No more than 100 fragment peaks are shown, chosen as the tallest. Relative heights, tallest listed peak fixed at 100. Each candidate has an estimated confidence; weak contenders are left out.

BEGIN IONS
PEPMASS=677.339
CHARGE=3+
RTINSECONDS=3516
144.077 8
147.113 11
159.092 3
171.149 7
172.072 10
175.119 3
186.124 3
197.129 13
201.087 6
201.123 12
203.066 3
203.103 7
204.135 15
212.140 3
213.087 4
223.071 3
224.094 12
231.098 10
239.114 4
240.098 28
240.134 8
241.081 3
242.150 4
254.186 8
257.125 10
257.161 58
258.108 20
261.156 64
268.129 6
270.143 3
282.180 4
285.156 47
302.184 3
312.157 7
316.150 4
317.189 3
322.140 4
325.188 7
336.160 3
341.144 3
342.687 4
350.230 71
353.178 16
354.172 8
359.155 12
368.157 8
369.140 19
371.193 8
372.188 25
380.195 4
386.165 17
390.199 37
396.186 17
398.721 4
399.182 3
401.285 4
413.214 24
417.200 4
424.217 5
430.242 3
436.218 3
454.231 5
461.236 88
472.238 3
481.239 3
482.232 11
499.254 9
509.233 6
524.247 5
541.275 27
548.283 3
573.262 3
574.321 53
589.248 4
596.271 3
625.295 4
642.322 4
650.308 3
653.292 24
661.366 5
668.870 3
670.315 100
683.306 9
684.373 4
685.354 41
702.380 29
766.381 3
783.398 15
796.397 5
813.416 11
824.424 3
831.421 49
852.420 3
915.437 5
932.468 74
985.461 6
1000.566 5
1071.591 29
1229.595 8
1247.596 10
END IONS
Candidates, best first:
#1 [Carbamidomethyl]-NLQQEISDLTEQIAEGGK | 75%
Peak assignments: 670.315 is b5; 461.236 is y5; 932.468 is y9; 261.156 is y3; 257.161 is a2; 574.321 is y6; 831.421 is y8; 285.156 is b2; 685.354 is y7-NH3; 390.199 is y4; 702.380 is y7; 240.098 is internal QE-H2O; 541.275 is b4; 372.188 is y4-H2O; 653.292 is b5-NH3; 413.214 is b3; 258.108 is internal QE; 396.186 is b3-NH3; 386.165 is internal QQE; 204.135 is y2; 783.398 is b6; 359.155 is internal TEQ; 201.123 is internal IS; 147.113 is y1; 813.416 is y8-H2O; 257.125 is internal QQ; 231.098 is internal TE; 172.072 is b1; 499.254 is internal LQQE; 1229.595 is y12-H2O; 144.077 is a1; 368.157 is internal QQE-H2O; 371.193 is internal QEI; 203.103 is internal TE-CO; 201.087 is internal AE; 268.129 is b2-NH3; 985.461 is b8; 915.437 is y9-NH3; 524.247 is b4-NH3; 316.150 is internal ISD; 684.373 is y7-H2O; 417.200 is internal SDLT; 213.087 is internal TE-H2O; 642.322 is a5; 342.687 is y7-H2O 2+; 242.150 is internal LQ; 766.381 is b6-NH3; 203.066 is internal SD; 852.420 is b7-H2O; 472.238 is internal LTEQ; 186.124 is y2-H2O; 341.144 is internal TEQ-H2O

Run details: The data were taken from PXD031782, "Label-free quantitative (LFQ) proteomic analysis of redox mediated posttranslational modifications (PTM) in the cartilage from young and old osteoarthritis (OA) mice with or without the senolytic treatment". Sample source (organism): Mus musculus. Sample details: strain: C57BL/6; material: knee joint cartilage; health: osteoarthritis (anterior cruciate ligament transection). Proteolytic enzyme: trypsin. Data acquired on Q Exactive HF.